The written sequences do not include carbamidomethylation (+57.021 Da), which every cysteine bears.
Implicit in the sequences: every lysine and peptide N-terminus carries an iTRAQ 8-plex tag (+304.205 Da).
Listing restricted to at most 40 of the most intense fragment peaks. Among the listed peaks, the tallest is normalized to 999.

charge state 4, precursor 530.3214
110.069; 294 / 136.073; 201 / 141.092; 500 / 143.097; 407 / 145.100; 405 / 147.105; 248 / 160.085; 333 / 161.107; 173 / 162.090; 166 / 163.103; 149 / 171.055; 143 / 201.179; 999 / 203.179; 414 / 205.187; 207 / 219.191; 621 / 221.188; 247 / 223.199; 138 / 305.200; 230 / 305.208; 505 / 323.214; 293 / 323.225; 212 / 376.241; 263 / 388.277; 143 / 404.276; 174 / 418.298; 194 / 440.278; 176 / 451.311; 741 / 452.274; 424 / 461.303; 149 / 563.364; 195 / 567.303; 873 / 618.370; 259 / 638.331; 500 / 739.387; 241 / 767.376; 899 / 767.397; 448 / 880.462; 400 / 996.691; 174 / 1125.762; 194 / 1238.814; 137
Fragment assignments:
- y1 +K, 451.311
- y3 +IK, 996.691
- y4++ +E, 563.364
- y5 +L, 1238.814
- b1 +F, 452.274
- b2 +D, 567.303
- b3 +A, 638.331
- b4 +E, 767.376
- b5 +L, 880.462
- a4, 739.387
- intact tag, 305.208
Candidates:
1) FDAELLEIKK (almost certain)
Modified residues: only the fixed ones
Molecular formula: C77[13C]21H164N21[15N]3O26
Monoisotopic mass: 2117.2864 Da
Mass error: -14.1 ppm
Explained intensity: 38%
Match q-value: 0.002
Order taken from the database: I8-K9

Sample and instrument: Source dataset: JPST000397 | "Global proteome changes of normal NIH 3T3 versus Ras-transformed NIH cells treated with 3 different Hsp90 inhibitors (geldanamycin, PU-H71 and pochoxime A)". Sampled organism(s): Mus musculus. Recorded for this sample: material: cultured fibroblast cells; time: 24 h treatment; medium: DMEM with 10% fetal bovine serum; mixed in run: normal NIH-3T3 and Ras-transformed NIH-3T3 cells treated with vehicle (DMSO), geldanamycin, PU-H71 or pochoxime A. Protein digestion was performed with trypsin. The measurements were made on TripleTOF 5600.